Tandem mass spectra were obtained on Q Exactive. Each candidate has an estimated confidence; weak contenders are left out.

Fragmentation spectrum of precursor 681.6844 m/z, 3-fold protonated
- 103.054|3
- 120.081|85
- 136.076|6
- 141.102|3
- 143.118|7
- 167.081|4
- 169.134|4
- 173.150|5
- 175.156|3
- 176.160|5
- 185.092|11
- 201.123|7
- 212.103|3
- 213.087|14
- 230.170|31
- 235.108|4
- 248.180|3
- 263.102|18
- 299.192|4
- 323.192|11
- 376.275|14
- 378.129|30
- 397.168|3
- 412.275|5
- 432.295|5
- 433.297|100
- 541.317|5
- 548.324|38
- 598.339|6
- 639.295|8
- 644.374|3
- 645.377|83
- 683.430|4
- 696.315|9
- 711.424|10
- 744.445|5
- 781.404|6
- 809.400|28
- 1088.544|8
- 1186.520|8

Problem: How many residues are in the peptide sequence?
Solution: A total of 14 residues.

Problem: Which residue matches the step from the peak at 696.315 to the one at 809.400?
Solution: The separation is 113.085, consistent with leucine or isoleucine (L/I) at residue mass 113.084.

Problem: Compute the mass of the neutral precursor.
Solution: Neutral mass: 2042.031 Da; formula: (m/z − 1.00728) × 3.

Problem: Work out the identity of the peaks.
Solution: 376.28 y1 | 433.30 y2 | 548.32 y3 | 645.38 y4 | 323.19 y4++ | 744.45 y5 | 397.17 b1 | 639.30 b3 | 696.32 b4 | 809.40 b5 | 1186.52 b8 | 412.28 b2-H3PO4 | 541.32 b3-H3PO4 | 598.34 b4-H3PO4 | 711.42 b5-H3PO4 | 1088.54 b8-H3PO4 | 781.40 a5 | 185.09 int PD-CO | 213.09 int PD | 235.11 int FD-CO | 263.10 int FD | 378.13 int FDD | 120.08 F immonium | 230.17 tag ion

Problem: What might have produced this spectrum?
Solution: [+229.1629]-S[+79.9663]LEGIFDDIVPDGK[+229.1629] (almost certain)